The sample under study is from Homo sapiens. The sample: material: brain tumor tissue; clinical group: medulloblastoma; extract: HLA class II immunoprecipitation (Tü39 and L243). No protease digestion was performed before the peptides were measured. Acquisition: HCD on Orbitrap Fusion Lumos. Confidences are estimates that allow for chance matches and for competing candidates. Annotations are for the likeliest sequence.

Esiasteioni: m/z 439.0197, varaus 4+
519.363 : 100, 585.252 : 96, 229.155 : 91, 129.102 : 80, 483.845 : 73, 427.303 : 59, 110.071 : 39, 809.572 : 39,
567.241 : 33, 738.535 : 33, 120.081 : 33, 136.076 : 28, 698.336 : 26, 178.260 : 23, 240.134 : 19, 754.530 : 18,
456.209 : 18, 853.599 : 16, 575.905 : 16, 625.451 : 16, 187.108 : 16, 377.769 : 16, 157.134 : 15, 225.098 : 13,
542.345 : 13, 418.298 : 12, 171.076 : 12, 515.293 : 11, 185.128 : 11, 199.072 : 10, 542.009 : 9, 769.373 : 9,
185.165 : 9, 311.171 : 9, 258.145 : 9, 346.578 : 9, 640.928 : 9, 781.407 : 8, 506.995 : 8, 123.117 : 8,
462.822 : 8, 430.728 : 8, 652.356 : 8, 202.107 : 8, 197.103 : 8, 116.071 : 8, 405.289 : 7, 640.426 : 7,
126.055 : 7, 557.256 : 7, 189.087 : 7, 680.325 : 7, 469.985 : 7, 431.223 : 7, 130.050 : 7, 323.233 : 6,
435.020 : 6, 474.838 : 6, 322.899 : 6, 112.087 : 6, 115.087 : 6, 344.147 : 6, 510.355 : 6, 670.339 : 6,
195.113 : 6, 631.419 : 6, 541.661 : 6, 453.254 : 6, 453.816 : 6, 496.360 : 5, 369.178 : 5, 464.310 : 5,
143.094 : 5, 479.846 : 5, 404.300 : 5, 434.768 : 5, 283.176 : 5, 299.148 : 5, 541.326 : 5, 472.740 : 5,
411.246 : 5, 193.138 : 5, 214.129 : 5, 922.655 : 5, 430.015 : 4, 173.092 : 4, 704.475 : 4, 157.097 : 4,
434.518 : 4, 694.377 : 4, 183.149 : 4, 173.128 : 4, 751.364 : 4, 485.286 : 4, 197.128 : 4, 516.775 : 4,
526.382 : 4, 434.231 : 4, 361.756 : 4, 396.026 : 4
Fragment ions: 112.087 (R-NH3 immonium) | 157.134 (internal LA-CO) | 185.128 (internal LA) | 189.087 (a2) | 199.072 (b2-H2O) | 229.155 (y2) | 240.134 (internal EK-H2O) | 258.145 (internal EK) | 322.899 (y8+++) | 323.233 (y8+++ isotope) | 346.578 (y9+++) | 377.769 (y6++) | 427.303 (y7++) | 434.518 (prec-H2O++++) | 434.768 (prec-H2O++++ isotope) | 435.020 (prec-H2O++++ 2nd isotope) | 456.209 (b4-H2O) | 469.985 (y12+++) | 483.845 (y8++) | 519.363 (y9++) | 526.382 (internal KRLK) | 541.326 (b14+++) | 541.661 (b14+++ isotope) | 542.009 (y14+++) | 542.345 (y14+++ isotope) | 575.905 (y10++) | 585.252 (b5-H2O) | 631.419 (y11-H2O++) | 640.426 (y11++) | 640.928 (y11++ isotope) | 698.336 (b6-H2O) | 704.475 (y12++) | 754.530 (y6) | 769.373 (b7-H2O) | 853.599 (y7)
Sequence: ESEKELALVKRLKPL
Reliability: confident
Other candidates: none
Elemental formula: C79H141N21O23
Precursor mass error: -0.7 ppm
Matched intensity: 51%
Backbone bonds with an ion: 10 of 14
Protein: Cation-dependent mannose-6-phosphate receptor (M6PR, P20645)
Residues: 41-55
Precursor neutral mass: 1752.050 Da